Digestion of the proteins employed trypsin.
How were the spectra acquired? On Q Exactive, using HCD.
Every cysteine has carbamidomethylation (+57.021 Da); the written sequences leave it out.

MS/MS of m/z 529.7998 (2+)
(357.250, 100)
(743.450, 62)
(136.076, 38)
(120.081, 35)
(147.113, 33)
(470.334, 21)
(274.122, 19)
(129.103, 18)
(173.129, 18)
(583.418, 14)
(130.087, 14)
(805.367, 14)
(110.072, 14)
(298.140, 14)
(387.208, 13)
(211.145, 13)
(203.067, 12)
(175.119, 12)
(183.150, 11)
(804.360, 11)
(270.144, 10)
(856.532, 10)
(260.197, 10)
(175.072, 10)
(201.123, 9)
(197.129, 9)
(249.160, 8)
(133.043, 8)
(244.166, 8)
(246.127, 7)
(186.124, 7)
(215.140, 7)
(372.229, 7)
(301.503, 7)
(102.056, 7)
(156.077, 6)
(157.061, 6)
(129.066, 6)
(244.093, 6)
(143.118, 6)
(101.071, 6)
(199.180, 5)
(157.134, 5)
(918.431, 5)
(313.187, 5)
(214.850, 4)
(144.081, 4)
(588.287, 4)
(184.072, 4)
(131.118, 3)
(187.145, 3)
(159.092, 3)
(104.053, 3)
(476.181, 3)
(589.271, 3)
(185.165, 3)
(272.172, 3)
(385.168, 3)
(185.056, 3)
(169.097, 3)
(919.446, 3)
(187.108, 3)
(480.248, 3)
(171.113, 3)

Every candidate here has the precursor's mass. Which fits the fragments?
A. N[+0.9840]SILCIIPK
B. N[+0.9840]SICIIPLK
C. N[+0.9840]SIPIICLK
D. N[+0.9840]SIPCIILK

Choose B, N[+0.9840]SICIIPLK. b and y ions matched in the spectrum: 9 for A, 11 for B, 6 for C and 6 for D.

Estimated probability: 99%
Marked peaks:
y1-H2O	129.103
y1-NH3	130.087
immonium C(cam)	133.043
y1	147.113
internal SI-CO	173.129
a2	175.072
internal IP-CO	183.150
b2-H2O	185.056
internal SI	201.123
b2	203.067
internal IP	211.145
internal IC-CO	246.127
y2	260.197
internal IC	274.122
b3-H2O	298.140
y3	357.250
y6++	372.229
internal ICI	387.208
y4	470.334
b4	476.181
y5	583.418
b5	589.271
y6	743.450
y7	856.532